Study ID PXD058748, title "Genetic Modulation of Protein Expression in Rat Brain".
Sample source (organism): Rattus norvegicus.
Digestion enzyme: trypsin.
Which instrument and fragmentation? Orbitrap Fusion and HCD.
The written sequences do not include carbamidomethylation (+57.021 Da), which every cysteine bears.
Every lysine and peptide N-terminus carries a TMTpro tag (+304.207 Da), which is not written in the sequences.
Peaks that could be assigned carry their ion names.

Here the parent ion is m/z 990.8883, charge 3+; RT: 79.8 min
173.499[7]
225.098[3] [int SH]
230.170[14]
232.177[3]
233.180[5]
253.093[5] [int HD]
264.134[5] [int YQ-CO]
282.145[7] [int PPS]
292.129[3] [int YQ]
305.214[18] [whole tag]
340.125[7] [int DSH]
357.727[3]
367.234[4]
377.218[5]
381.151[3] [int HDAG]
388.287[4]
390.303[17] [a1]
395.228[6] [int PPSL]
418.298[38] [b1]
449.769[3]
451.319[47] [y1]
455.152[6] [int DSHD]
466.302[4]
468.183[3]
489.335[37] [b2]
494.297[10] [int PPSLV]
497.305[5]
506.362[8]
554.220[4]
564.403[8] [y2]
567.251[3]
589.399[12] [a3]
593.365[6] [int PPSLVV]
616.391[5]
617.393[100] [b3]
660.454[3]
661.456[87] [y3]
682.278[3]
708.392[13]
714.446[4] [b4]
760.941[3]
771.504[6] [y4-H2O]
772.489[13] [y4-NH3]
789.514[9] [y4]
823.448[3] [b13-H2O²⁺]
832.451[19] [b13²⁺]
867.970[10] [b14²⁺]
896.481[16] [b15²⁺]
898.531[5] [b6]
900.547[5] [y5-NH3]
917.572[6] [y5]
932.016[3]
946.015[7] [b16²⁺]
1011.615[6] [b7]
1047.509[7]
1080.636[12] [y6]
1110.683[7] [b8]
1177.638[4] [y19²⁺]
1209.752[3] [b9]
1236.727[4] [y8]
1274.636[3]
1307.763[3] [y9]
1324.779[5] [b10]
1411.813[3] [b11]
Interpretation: LAQPPSLVVDSHDAGVYQQPLK, 0.99
Mods: only the fixed ones
Chemical formula: C122[13C]14H218N30[15N]4O39
Calculated mass: 2969.6472 Da
Mass error: -1.4 ppm
Explained intensity: 83%
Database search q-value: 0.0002
Taxon: Rattus norvegicus